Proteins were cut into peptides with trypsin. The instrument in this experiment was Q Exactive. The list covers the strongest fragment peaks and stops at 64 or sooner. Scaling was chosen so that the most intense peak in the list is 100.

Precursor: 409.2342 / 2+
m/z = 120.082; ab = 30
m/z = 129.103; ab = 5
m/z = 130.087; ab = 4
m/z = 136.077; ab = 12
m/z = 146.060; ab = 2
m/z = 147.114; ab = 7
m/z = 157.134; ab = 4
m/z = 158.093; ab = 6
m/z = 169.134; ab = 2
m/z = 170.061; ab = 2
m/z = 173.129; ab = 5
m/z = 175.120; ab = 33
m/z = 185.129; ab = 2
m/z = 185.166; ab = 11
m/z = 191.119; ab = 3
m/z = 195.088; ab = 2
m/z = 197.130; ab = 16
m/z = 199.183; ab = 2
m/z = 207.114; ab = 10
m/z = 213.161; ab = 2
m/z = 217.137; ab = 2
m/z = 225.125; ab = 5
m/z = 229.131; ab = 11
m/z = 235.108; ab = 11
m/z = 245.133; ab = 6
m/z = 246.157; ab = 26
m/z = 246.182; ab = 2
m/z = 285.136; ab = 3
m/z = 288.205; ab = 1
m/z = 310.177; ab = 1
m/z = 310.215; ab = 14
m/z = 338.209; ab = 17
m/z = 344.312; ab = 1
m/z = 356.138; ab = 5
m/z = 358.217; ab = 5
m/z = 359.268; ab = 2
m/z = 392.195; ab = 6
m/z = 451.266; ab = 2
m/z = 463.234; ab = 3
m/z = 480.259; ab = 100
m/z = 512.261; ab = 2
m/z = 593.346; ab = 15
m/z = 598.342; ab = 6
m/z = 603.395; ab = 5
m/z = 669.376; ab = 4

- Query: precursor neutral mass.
  Take the m/z, subtract 1.00728, multiply what remains by 2, and you get 816.454 Da.

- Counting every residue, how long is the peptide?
  It has 7 residues.

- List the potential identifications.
  1. (pyro)-QLIAYAR [98%]

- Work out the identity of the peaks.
  y(1) 175.120
y(2) 246.157
y(4) 480.259
y(5) 593.346
b(2) 225.125
b(3) 338.209
y(1)-NH3 158.093
y(2)-NH3 229.131
y(3)-NH3 392.195
y(4)-NH3 463.234
b(2)-H2O 207.114
a(2) 197.130
a(3) 310.215
int. IA-CO 157.134
int. IA 185.129
int. AY 235.108
immonium Y 136.077